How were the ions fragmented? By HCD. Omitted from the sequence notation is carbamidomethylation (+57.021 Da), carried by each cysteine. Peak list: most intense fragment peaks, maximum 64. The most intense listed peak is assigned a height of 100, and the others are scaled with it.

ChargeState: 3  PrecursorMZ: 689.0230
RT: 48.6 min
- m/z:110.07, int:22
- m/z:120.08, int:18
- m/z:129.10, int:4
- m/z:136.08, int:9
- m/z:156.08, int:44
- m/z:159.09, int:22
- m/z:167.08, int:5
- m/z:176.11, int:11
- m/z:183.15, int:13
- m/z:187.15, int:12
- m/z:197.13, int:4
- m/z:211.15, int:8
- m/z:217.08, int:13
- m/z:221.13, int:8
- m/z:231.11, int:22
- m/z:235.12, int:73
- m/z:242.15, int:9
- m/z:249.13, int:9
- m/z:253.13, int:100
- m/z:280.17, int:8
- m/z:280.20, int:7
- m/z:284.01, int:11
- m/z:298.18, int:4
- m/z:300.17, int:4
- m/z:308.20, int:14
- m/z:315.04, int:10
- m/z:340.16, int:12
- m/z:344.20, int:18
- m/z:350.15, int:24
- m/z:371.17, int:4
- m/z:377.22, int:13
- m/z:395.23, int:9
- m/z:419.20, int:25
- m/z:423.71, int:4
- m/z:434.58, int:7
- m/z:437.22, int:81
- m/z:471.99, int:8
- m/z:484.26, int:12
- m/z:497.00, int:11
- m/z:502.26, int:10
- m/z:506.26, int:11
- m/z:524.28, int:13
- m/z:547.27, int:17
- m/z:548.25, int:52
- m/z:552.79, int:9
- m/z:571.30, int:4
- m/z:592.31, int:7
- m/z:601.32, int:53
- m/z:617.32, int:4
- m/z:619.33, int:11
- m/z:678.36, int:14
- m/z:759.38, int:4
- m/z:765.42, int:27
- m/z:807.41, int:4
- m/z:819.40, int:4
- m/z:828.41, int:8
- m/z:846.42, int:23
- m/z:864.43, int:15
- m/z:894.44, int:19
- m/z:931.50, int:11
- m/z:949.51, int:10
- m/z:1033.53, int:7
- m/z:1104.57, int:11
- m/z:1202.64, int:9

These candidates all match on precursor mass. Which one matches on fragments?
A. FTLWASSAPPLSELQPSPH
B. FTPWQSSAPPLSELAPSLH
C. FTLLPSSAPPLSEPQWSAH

Candidate A: FTLWASSAPPLSELQPSPH. b and y ions matched: 14 for A, 3 for B and 2 for C.

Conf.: very high
Labelled peaks: 110.07 (immonium H), 120.08 (immonium F), 156.08 (y1), 159.09 (immonium W), 183.15 (int. PL-CO), 211.15 (int. PL), 217.08 (int. SE), 221.13 (a2), 231.11 (b2-H2O), 235.12 (y2-H2O), 242.15 (int. LQ), 249.13 (b2), 253.13 (y2), 280.17 (int. PLS-H2O), 298.18 (int. PLS), 300.17 (int. LW), 308.20 (int. PPL), 340.16 (y3), 344.20 (b3-H2O), 395.23 (int. PPLS), 419.20 (y4-H2O), 437.22 (y4), 524.28 (int. PPLSE), 547.27 (y5-H2O), 548.25 (y5-NH3), 552.79 (y10 2+), 592.31 (y11-H2O 2+), 601.32 (y11 2+), 619.33 (b5), 678.36 (y6), 759.38 (y15 2+), 807.41 (y7), 846.42 (b8-H2O), 864.43 (b8), 894.44 (y8), 1104.57 (y10)